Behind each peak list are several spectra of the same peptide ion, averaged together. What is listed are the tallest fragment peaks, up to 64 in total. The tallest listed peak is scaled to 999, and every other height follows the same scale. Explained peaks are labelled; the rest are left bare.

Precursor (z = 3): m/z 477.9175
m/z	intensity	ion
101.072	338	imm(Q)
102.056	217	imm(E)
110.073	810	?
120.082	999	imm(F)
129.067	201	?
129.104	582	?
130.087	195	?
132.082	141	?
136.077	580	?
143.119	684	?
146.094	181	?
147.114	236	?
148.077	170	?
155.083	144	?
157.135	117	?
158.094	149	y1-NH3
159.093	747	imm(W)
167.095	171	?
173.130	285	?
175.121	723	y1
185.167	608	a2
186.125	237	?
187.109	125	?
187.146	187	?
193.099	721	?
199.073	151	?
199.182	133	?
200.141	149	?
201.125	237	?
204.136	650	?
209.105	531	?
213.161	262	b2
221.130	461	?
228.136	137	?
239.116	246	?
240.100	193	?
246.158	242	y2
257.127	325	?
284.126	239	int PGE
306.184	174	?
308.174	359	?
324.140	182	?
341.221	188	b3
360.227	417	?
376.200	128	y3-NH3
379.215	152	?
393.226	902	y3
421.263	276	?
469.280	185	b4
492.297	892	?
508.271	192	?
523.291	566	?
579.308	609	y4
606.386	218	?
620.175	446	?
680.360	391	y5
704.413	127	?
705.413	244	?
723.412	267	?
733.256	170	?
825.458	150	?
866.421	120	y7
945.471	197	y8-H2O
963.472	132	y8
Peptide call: IVQQPGETWFAR
Probability correct: 99%
Alternatives: -
Modified residues: none
Molecular formula: C66H98N18O18
Backbone bonds with an ion: 9 of 11
Protein match: Riboflavin biosynthesis protein RibD (ribD, P25539)
Taxon: Escherichia coli

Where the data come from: Origin (species): Escherichia coli. Fragmentation = HCD.